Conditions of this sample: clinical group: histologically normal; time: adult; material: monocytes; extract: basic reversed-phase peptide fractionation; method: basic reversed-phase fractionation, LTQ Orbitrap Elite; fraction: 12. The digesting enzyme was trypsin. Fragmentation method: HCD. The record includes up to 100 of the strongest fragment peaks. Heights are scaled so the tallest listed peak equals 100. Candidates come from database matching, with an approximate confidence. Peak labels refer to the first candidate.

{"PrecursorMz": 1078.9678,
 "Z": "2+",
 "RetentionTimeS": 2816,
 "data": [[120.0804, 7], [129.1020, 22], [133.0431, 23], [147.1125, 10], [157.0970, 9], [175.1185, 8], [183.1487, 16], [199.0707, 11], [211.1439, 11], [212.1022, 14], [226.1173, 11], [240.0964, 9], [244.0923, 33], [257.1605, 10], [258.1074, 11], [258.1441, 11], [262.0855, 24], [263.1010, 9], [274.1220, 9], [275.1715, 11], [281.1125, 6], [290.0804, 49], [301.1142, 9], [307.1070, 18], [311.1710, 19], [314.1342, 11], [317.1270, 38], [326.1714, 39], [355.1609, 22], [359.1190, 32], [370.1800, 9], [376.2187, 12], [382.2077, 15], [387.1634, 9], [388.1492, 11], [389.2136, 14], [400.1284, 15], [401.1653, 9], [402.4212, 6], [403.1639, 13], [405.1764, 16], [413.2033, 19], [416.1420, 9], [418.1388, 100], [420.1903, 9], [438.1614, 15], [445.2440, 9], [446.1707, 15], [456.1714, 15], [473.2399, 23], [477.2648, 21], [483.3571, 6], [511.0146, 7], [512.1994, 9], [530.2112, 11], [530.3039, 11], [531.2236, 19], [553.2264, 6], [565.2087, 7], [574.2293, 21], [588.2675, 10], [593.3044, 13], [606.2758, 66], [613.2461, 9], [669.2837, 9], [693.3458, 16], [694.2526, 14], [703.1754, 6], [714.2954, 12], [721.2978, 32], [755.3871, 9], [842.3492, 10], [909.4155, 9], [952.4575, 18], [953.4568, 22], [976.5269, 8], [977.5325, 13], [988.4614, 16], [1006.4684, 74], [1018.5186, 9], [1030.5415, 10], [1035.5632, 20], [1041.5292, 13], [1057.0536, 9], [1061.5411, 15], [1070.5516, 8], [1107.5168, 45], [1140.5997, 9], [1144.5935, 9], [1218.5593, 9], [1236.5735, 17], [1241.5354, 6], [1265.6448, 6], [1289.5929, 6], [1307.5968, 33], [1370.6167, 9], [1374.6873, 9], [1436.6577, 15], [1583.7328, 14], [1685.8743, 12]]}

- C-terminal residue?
  K = lysine.

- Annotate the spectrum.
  {"y1": 147.1125, "y2": 275.1715, "y3": 376.2187, "y4": 477.2648, "y6": 693.3458, "y8": 909.4155, "y9": 1006.4684, "y10": 1107.5168, "y12": 1307.5968, "b1": 157.0970, "b2": 317.1270, "b3": 446.1707, "b4": 574.2293, "b5": 721.2978, "y2-H2O": 257.1605, "y2-NH3": 258.1441, "y9-H2O": 988.4614, "y11-H2O": 1218.5593, "y12-H2O": 1289.5929, "a1": 129.1020, "int PTD": 314.1342, "int EQF-H2O": 387.1634, "int C(+57.02)EQ-H2O": 400.1284, "int PTDS": 401.1653, "int EQF": 405.1764, "int C(+57.02)EQ": 418.1388, "int PTDSE": 530.2112, "int C(+57.02)EQF": 565.2087, "immonium F": 120.0804, "immonium C(cam)": 133.0431}

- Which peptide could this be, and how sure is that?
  {"(+43.01)-IC(+57.02)EQFEAETPTDSETTQK": "99%"}

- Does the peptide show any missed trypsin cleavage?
  There are none.

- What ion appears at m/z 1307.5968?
  m/z 1307.5968 is identified as y12, representing the last 12 residues (AETPTDSETTQK), charge 1+.

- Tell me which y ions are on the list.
  y1, y2, y3, y4, y6, y8, y9, y10 and y12.

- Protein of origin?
  Peroxisomal biogenesis factor 19 (PEX19, P40855), residues 228 to 245.